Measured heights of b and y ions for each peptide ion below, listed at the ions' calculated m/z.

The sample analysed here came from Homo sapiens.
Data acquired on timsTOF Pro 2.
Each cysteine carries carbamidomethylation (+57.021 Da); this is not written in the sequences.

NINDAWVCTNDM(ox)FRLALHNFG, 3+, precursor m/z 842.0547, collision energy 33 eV
[457.204, 95] = b4,
[528.241, 66] = b5,
[714.321, 51] = b6,
[776.372, 70] = y13++,
[813.389, 42] = b7,
[856.388, 65] = y14++,
[877.375, 82] = b14++,
[905.922, 57] = y15++,
[998.961, 62] = y16++,
[1034.480, 76] = y17++,
[1091.994, 53] = y18++,
[1094.507, 61] = b18++,
[1149.015, 37] = y19++,
[1303.537, 100] = b11

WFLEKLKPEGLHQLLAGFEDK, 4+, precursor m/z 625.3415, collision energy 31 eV
[334.155, 37] = b2,
[390.200, 51] = y7++,
[447.239, 34] = b3,
[538.251, 45] = y4,
[576.282, 28] = b4,
[579.301, 75] = y10++,
[595.272, 33] = y5,
[666.309, 68] = y6,
[739.911, 30] = b12++,
[777.402, 60] = y14++,
[779.393, 96] = y7,
[803.941, 55] = b13++,
[841.449, 57] = y15++,
[892.477, 100] = y8,
[897.991, 21] = y16++,
[952.543, 36] = b16++,
[981.054, 19] = b17++,
[1020.536, 32] = y9,
[1157.595, 39] = y10,
[1171.651, 54] = b9

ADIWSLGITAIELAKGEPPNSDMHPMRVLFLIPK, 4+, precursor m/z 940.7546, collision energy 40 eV
[300.155, 69] = b3,
[486.235, 93] = b4,
[573.267, 100] = b5,
[686.351, 57] = b6,
[856.456, 50] = b8,
[996.531, 43] = y17++,
[1189.130, 65] = y21++,
[1466.228, 6] = b27++,
[1481.848, 22] = y12

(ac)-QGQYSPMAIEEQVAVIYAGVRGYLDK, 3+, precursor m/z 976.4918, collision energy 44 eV
[376.208, 49] = y6++,
[519.220, 21] = b4,
[571.304, 100] = y10++,
[595.309, 46] = y5,
[677.380, 39] = y12++,
[712.898, 36] = y13++,
[751.410, 35] = y6,
[762.433, 34] = y14++,
[850.478, 8] = y7,
[890.983, 38] = y16++,
[907.500, 30] = y8,
[955.505, 37] = y17++,
[978.537, 16] = y9,
[1012.047, 55] = y18++,
[1141.600, 35] = y10,
[1254.684, 51] = y11,
[1286.659, 30] = y23++,
[1353.753, 18] = y12,
[1424.790, 18] = y13

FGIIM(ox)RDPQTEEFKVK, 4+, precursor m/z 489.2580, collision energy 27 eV
[374.276, 80] = y3,
[425.218, 89] = b7++,
[521.345, 55] = y4,
[553.298, 100] = y9++,
[650.387, 34] = y5,
[762.380, 94] = y12++,
[779.430, 38] = y6,
[818.922, 52] = y13++,
[849.429, 38] = b7,
[880.477, 56] = y7,
[1008.536, 35] = y8,
[1105.589, 57] = y9

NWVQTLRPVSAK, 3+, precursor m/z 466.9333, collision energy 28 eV
[305.182, 18] = y3,
[329.206, 38] = y6++,
[400.198, 20] = b3,
[404.250, 27] = y4,
[436.272, 46] = y8++,
[500.301, 58] = y9++,
[501.303, 27] = y5,
[549.835, 100] = y10++,
[626.844, 14] = b11++,
[642.875, 34] = y11++,
[657.404, 9] = y6,
[742.388, 28] = b6,
[770.488, 16] = y7,
[871.536, 12] = y8,
[999.595, 21] = y9

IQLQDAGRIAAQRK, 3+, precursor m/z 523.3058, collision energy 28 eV
[242.150, 13] = b2,
[355.234, 18] = b3,
[431.272, 13] = y3,
[450.280, 25] = y8++,
[485.799, 14] = y9++,
[502.310, 21] = y4,
[543.312, 27] = y10++,
[569.322, 10] = b11++,
[573.347, 12] = y5,
[598.320, 13] = b5,
[607.342, 61] = y11++,
[663.884, 82] = y12++,
[686.431, 17] = y6,
[727.913, 100] = y13++,
[1066.600, 1] = b10,
[1213.676, 11] = y11

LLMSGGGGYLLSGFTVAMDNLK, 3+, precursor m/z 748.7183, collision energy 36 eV
[620.307, 27] = y5,
[691.344, 69] = y6,
[790.413, 100] = y7,
[836.397, 32] = b9,
[891.460, 59] = y8,
[949.481, 33] = b10,
[1009.490, 35] = y20++,
[1038.529, 39] = y9,
[1062.565, 53] = b11,
[1095.550, 45] = y10,
[1182.582, 54] = y11,
[1206.619, 36] = b13,
[1295.666, 13] = y12,
[1624.840, 51] = b17

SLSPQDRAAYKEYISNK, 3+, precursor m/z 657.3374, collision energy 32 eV
[261.156, 15] = y2,
[288.155, 28] = b3,
[348.188, 10] = y3,
[385.208, 14] = b4,
[428.220, 3] = b8++,
[441.240, 26] = y7++,
[461.272, 8] = y4,
[463.738, 11] = b9++,
[522.772, 10] = y8++,
[624.335, 14] = y5,
[628.294, 18] = b6,
[671.859, 6] = y11++,
[673.839, 9] = b12++,
[753.378, 13] = y6,
[755.370, 13] = b13++,
[784.395, 10] = b7,
[793.402, 18] = y13++,
[811.912, 12] = b14++,
[841.928, 76] = y14++,
[855.428, 13] = b15++,
[855.432, 4] = b8,
[881.473, 10] = y7,
[885.444, 100] = y15++,
[912.450, 14] = b16++,
[926.469, 13] = b9,
[941.987, 15] = y16++,
[1044.536, 11] = y8,
[1089.532, 8] = b10,
[1186.610, 7] = y10,
[1217.627, 7] = b11,
[1346.670, 10] = b12,
[1457.738, 8] = y12

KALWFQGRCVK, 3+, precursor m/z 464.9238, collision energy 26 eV
[406.212, 36] = y3,
[447.734, 27] = y7++,
[499.303, 45] = b4,
[540.774, 24] = y8++,
[562.313, 22] = y4,
[574.295, 11] = b9++,
[597.316, 59] = y9++,
[619.334, 38] = y5,
[623.829, 26] = b10++,
[632.835, 100] = y10++,
[646.371, 14] = b5,
[747.393, 49] = y6,
[894.461, 30] = y7,
[1080.541, 38] = y8,
[1193.625, 13] = y9

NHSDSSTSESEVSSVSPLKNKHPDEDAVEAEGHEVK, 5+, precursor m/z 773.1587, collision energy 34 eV
[246.181, 62] = y2,
[252.109, 35] = b2,
[285.156, 56] = y5++,
[516.697, 86] = b10++,
[569.304, 44] = y5,
[581.218, 100] = b11++,
[630.752, 88] = b12++,
[674.268, 83] = b13++,
[698.347, 72] = y6,
[729.280, 47] = b7,
[762.844, 28] = y14++,
[769.384, 36] = y7,
[810.835, 70] = b16++,
[898.427, 46] = y8,
[945.354, 61] = b9,
[1032.386, 20] = b10,
[1101.019, 62] = b21++,
[1161.429, 22] = b11,
[1258.125, 35] = y23++,
[1260.497, 62] = b12,
[1524.681, 6] = y14

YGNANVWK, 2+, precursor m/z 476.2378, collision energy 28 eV
[333.192, 38] = y2,
[335.135, 48] = b3,
[406.172, 28] = b4,
[432.261, 44] = y3,
[520.215, 29] = b5,
[546.303, 40] = y4,
[617.341, 44] = y5,
[619.283, 19] = b6,
[731.383, 51] = y6,
[788.405, 100] = y7,
[805.363, 26] = b7

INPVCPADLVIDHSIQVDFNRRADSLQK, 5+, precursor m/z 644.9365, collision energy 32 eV
[228.134, 68] = b2,
[325.187, 42] = b3,
[424.255, 52] = b4,
[475.287, 91] = y4,
[487.281, 46] = y8++,
[544.302, 73] = y9++,
[584.286, 23] = b5,
[590.314, 94] = y5,
[617.836, 54] = y10++,
[675.350, 100] = y11++,
[752.376, 67] = b7,
[766.382, 23] = b14++,
[845.455, 68] = y14++,
[867.403, 69] = b8,
[888.971, 57] = y15++,
[957.501, 87] = y16++,
[1015.014, 67] = y17++,
[1067.536, 11] = b19++,
[1071.556, 60] = y18++,
[1121.090, 38] = y19++,
[1270.664, 69] = y22++,
[1319.191, 60] = y23++

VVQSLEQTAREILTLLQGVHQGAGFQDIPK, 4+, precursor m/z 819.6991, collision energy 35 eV
[244.166, 24] = y2,
[327.203, 38] = b3,
[357.250, 14] = y3,
[414.235, 35] = b4,
[438.235, 18] = y8++,
[472.277, 17] = y4,
[527.319, 36] = b5,
[530.775, 40] = y10++,
[556.807, 36] = b10++,
[599.304, 58] = y11++,
[600.335, 28] = y5,
[621.328, 100] = b11++,
[648.838, 26] = y12++,
[656.361, 29] = b6,
[677.349, 52] = y13++,
[677.870, 47] = b12++,
[734.412, 21] = b13++,
[741.378, 58] = y14++,
[747.404, 10] = y6,
[784.420, 19] = b7,
[784.936, 40] = b14++,
[797.920, 46] = y15++,
[804.425, 13] = y7,
[841.478, 15] = b15++,
[854.462, 38] = y16++,
[875.462, 29] = y8,
[885.468, 9] = b8,
[898.020, 32] = b16++,
[904.986, 78] = y17++,
[932.484, 16] = y9,
[956.505, 11] = b9,
[961.528, 91] = y18++,
[962.049, 67] = b17++,
[990.560, 20] = b18++,
[1018.070, 26] = y19++,
[1040.094, 17] = b19++,
[1060.542, 10] = y10,
[1082.592, 42] = y20++,
[1108.624, 40] = b20++,
[1112.606, 5] = b10,
[1197.601, 20] = y11,
[1241.648, 18] = b11,
[1338.727, 15] = b25++,
[1353.691, 16] = y13,
[1354.733, 27] = b12,
[1467.817, 19] = b13,
[1568.864, 12] = b14